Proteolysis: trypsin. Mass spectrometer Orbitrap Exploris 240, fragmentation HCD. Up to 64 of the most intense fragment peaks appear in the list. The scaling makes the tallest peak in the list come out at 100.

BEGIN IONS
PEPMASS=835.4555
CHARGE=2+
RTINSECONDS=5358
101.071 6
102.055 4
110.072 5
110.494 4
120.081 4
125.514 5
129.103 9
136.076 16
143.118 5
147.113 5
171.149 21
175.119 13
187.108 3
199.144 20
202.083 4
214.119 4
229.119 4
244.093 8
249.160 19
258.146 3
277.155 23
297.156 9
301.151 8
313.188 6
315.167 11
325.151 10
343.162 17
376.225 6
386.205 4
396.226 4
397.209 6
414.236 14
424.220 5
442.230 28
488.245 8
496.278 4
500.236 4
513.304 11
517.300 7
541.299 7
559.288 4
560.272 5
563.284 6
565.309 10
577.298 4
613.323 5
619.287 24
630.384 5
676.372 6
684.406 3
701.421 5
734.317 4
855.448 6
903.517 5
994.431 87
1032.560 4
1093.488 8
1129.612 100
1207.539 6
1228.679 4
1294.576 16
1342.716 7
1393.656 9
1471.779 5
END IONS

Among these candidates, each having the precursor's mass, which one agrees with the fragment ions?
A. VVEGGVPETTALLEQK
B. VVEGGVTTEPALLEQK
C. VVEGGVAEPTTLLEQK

A, namely VVEGGVPETTALLEQK.

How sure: 0.99
Annotated peaks:
- 1129.612: y10
- 442.230: b5
- 171.149: a2
- 199.144: b2
- 343.162: int VEGG
- 414.236: a5
- 513.304: a6
- 565.309: y10 2+
- 129.103: y1-H2O
- 244.093: int EGG
- 1342.716: y13
- 517.300: y4
- 541.299: b6
- 101.071: imm. Q
- 1471.779: y14
- 903.517: y8
- 424.220: b5-H2O
- 613.323: int PETTAL
- 147.113: y1
- 630.384: y5
- 701.421: y6
- 386.205: y3-H2O
- 214.119: int GGV
- 1032.560: y9
- 102.055: imm. E
- 1228.679: y11
- 500.236: int PETTA
- 258.146: y2-NH3